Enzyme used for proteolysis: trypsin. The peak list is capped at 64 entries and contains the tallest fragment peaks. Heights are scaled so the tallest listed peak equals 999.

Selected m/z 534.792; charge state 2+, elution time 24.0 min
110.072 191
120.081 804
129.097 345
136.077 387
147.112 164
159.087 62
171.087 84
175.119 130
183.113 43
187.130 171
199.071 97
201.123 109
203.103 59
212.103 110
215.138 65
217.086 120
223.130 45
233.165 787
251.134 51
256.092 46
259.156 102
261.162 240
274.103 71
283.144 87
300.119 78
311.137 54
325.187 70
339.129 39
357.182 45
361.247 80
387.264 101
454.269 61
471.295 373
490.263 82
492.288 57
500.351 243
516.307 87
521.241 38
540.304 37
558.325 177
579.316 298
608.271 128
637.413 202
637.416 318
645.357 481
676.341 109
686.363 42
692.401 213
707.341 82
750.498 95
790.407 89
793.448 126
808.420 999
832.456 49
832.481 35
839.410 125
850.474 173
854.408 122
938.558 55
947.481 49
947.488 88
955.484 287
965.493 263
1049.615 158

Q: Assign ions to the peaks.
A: 147.112 = y1+, 471.295 = y4+, 558.325 = y5+, 645.357 = y6+, 808.420 = y7+, 955.484 = y8+, 261.162 = b2+, 454.269 = y4-NH3+, 540.304 = y5-H2O+, 790.407 = y7-H2O+, 233.165 = a2+, 212.103 = internal PN, 283.144 = internal FY-CO, 311.137 = internal FY, 325.187 = internal PNL, 120.081 = Imm-F, 136.077 = Imm-Y

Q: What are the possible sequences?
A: LFYSSPNLK
Assignment confidence: 0.99
Lower-ranked matches: none

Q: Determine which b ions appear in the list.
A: b2.

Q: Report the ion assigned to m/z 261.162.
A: m/z 261.162: b2+, the first 2 residues (LF), charge 1+.

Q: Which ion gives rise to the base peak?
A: Peak at m/z 808.420, assigned y7+: the last 7 residues (YSSPNLK), charge 1+.

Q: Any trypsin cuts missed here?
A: It has none.